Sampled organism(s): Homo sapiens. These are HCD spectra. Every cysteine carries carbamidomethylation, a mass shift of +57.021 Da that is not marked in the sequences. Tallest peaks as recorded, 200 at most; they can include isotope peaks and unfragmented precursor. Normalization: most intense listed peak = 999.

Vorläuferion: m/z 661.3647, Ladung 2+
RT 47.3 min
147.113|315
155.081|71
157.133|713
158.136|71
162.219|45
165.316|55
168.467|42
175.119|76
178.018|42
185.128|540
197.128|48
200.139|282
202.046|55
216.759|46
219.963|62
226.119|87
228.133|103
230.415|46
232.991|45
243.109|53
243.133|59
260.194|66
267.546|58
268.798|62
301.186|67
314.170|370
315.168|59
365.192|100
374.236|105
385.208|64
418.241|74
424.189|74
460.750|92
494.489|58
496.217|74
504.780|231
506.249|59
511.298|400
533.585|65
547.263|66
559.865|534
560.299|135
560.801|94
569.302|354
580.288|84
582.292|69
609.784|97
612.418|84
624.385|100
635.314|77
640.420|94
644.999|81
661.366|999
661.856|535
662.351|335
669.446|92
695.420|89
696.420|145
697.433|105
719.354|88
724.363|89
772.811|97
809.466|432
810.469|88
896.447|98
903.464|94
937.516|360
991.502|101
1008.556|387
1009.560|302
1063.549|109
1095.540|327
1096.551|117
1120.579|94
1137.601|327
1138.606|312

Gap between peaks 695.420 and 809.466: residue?
For a gap of 114.046, the match is asparagine (N), with residue mass 114.043.

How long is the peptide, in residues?
The peptide has 12 residues.

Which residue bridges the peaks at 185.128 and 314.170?
Delta = 129.042; match: glutamate (E) (residue mass 129.043).

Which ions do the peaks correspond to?
prec++: 661.366
a2: 157.133
b2: 185.128
y7: 809.466
y4: 511.298
y9: 1008.556
b3: 314.170
y8: 937.516
y10++: 569.302
y10: 1137.601
y1: 147.113
y10 isotope: 1138.606
y9 isotope: 1009.560
internal NI-CO: 200.139
y9++: 504.780
y10-H2O++: 560.299
y3: 374.236
internal NI: 228.133
internal LHN: 365.192
y5: 624.385
y10-H2O++ isotope: 560.801
y10-NH3: 1120.579
y8-NH3++: 460.750
y6: 695.420
y7 isotope: 810.469
a2 isotope: 158.136
y2: 260.194
b4: 385.208
internal LE: 243.133
internal QN: 243.109

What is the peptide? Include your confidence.
- ALEAQNALHNIK | firm, 99%

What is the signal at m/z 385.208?
The identity of the m/z 385.208 peak is b4: the first 4 residues (ALEA), charge 1+.

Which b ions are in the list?
b2, b3 and b4.

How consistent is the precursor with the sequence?
Referenced to the computed m/z of 661.3648, the error is -0.1 ppm.

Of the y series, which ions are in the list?
y1, y2, y3, y4, y5, y6, y7, y8, y9 and y10.